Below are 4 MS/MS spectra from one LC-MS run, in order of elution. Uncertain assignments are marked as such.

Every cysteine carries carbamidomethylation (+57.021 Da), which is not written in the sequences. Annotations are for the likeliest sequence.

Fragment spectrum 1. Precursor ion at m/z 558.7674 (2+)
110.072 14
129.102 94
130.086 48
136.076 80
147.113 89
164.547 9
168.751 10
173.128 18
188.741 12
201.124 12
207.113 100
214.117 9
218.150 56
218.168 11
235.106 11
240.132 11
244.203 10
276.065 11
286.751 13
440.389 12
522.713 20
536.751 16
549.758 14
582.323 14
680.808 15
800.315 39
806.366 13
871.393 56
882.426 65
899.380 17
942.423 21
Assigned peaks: none
Plausible peptides: unassigned

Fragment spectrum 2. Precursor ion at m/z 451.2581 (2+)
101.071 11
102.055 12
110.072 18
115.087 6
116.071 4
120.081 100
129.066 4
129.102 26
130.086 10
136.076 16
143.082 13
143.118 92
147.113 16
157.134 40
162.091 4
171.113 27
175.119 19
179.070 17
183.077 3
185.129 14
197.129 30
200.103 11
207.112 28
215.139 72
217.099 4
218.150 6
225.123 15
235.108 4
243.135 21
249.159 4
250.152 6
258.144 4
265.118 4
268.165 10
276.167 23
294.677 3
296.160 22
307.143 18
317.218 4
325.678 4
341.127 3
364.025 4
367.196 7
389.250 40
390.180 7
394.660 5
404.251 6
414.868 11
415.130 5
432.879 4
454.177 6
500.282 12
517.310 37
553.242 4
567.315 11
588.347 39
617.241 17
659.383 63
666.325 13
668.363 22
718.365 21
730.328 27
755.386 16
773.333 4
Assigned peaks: 175.119: y1 +R; 276.167: y2 +T; 389.250: y3 +I; 517.310: y4 +Q; 588.347: y5 +A; 294.677: y5++; 659.383: y6 +A; 243.135: b2 +EL; 500.282: y4-NH3; 250.152: y4-H2O++; 225.123: b2-H2O; 296.160: b3-H2O; 367.196: b4-H2O; 102.055: a1; 215.139: a2; 101.071: Q immonium
Plausible peptides:
1. ELAAQITR: 0.95
Error: -1.4 ppm; Matched intensity: 36%; Bonds covered: 6 of 7; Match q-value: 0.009; Protein's organism: Mus musculus

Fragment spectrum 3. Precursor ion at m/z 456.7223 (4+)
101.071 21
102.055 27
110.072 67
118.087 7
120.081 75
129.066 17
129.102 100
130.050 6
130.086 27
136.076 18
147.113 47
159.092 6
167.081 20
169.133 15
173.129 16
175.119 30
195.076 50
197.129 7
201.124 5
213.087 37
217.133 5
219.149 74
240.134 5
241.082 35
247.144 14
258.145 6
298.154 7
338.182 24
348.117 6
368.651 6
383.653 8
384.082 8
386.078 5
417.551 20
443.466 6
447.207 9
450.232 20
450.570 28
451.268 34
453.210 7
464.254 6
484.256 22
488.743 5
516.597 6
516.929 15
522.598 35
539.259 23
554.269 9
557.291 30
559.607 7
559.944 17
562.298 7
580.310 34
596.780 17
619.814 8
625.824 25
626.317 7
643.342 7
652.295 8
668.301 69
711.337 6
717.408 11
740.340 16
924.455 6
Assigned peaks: 147.113: y1 +K; 643.342: y6; 464.254: y8++ +QR; 557.291: y9++ +W; 625.824: y10++ +H; 417.551: y10+++; 484.256: y12+++ +SL; 522.598: y13+++ +D; 668.301: b11++; 129.102: y1-H2O; 130.086: y1-NH3; 258.145: y2-NH3; 626.317: y6-NH3; 241.082: b2-H2O; 102.055: a1; 338.182: SLH internal; 453.210: DSLH internal; 101.071: Q immonium; 110.072: H immonium; 159.092: W immonium
Plausible peptides:
1. EEDSLHWQRPGDVQK: 0.98
Error: +0.1 ppm; Matched intensity: 45%; Bonds covered: 8 of 14; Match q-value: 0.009; Protein's organism: Mus musculus

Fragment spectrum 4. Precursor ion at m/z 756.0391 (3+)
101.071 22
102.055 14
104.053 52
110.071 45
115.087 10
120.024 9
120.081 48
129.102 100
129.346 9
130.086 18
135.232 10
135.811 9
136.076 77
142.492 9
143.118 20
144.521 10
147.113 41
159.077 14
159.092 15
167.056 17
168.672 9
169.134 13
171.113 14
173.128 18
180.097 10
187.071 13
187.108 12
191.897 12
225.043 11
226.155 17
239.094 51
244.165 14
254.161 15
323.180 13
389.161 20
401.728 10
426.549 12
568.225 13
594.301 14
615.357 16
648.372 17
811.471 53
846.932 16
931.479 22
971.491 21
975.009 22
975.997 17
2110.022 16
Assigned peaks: none
Plausible peptides: not identified

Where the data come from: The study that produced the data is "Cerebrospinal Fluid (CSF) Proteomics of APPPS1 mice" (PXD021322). Source species: Mus musculus. Sample conditions: material: cerebrospinal fluid; time: adult. Protein cleavage by trypsin. Mass spectrometer Q Exactive, fragmentation HCD.